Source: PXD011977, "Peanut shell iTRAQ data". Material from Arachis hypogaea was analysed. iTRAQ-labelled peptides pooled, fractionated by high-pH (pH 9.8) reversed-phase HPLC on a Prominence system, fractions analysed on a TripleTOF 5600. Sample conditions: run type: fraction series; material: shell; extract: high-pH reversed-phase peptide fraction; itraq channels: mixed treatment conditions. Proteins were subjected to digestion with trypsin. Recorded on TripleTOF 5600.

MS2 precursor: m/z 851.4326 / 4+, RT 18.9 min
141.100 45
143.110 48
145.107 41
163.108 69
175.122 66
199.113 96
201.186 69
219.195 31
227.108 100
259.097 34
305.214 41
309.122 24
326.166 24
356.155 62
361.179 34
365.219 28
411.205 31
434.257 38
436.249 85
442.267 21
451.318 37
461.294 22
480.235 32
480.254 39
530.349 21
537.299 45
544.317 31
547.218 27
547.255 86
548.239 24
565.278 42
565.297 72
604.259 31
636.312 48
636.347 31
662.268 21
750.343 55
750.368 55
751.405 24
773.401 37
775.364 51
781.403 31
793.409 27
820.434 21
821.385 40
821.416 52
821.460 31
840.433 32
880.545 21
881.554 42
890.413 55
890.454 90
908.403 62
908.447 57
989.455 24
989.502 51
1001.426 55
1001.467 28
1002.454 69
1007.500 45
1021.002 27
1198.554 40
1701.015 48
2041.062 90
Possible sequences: {"(+304.21)-MEANASVPEEPGPIDQK(+304.21)PEIDGEADR": "secure"}
Mods: an iTRAQ 8-plex tag on the N-terminus and an iTRAQ 8-plex tag on K17 | Molecular formula: C130[13C]14H232N38[15N]2O52S | Calculated monoisotopic mass: 3401.6870 Da | Error: +4.2 ppm | Matched intensity: 33% | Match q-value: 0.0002 | Species: Arachis hypogaea | Precursor neutral mass: 3401.701 Da | Order not fixed by the main ion series: A3-N4, P8-E10, P11-D15, Q16-K17, P18-E19, G22-E23, A24-D25
Ion assignments: y1 at 175.122 | cleaved tag at 305.214 | y3 at 361.179 | internal-PGPI at 365.219 | b1 at 436.249 | a2 at 537.299 | y5 at 547.255 | b2 at 565.297 | y6 at 662.268 | b4 at 750.368 | y7 at 775.364 | y11^2+ at 781.403 | b5 at 821.416 | b6 at 908.447 | b7-18 at 989.502 | y9 at 1001.467 | b7 at 1007.500 | y16 at 2041.062